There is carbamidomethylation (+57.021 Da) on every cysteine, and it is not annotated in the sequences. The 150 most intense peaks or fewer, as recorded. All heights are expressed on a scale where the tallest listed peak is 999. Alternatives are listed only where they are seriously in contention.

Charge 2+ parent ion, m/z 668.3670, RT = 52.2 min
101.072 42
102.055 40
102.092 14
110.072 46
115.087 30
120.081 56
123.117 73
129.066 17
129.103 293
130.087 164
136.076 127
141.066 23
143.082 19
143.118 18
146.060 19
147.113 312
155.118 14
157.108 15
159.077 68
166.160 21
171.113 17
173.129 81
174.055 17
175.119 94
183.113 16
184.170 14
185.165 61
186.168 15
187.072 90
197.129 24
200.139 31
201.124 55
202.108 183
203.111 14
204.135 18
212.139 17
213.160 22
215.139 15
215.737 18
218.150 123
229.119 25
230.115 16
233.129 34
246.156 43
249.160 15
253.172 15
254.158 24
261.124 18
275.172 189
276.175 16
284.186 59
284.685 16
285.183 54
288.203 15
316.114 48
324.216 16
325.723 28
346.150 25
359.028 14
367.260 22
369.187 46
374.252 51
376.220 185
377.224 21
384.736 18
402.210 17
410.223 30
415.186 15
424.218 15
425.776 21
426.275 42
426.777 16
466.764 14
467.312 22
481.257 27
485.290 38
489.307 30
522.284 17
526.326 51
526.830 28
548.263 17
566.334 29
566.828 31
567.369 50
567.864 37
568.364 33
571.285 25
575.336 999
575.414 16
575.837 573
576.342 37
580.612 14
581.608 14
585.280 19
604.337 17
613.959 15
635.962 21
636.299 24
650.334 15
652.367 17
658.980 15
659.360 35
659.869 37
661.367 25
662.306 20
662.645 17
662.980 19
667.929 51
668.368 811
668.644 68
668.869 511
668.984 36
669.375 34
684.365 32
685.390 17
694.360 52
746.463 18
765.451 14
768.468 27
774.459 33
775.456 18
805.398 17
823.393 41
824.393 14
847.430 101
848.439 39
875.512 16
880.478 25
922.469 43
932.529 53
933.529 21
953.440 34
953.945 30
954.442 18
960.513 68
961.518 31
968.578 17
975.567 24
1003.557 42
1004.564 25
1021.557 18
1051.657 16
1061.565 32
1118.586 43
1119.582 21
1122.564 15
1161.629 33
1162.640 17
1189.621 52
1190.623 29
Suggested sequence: ADIRDLYITGAK (0.99)
Modified residues: none; Chemical formula: C59H98N16O19; Monoisotopic mass: 1334.7194 Da; Matched intensity: 64%; Cleavages seen: 9 of 11; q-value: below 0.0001
Peaks accounted for: 101.072 int GA-CO, 129.066 int GA, 129.103 y1-H2O, 130.087 y1-NH3, 136.076 imm Y, 147.113 y1, 159.077 a2, 187.072 b2, 197.129 int IT-H2O, 200.139 y2-H2O, 201.124 y2-NH3, 215.139 int IT, 218.150 y2, 229.119 int DI, 230.115 int TGA, 275.172 y3, 276.175 y3 M+1, 376.220 y4, 377.224 y4 M+1, 424.218 b7 2+, 489.307 y5, 522.284 b9-H2O 2+, 566.334 y10-H2O 2+, 566.828 y10-NH3 2+, 571.285 b5, 575.336 y10 2+, 575.837 y10 2+ M+1, 576.342 y10 2+ M+2, 652.367 y6, 659.360 p-H2O 2+, 668.368 p 2+, 668.869 p 2+ M+1, 669.375 p 2+ M+2, 684.365 b6, 765.451 y7, 847.430 b7, 848.439 b7 M+1, 880.478 y8, 960.513 b8, 961.518 b8 M+1, 1061.565 b9, 1118.586 b10, 1119.582 b10 M+1, 1161.629 a11, 1162.640 a11 M+1, 1189.621 b11, 1190.623 b11 M+1
Likely also present: GEEVVEPVMGYK [z=2] - 316.114 b3, 415.186 b4, 694.360 y6, 922.469 y8

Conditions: The sample comes from Ectocarpus siliculosus. Conditions of this sample: strain: Ec32; material: histones from isolated nuclei; extract: acid-extracted histones, SDS-PAGE gel band, protease digest. Peptides were produced with trypsin as the protease. Fragmentation was carried out by HCD, with Q Exactive HF-X as the instrument.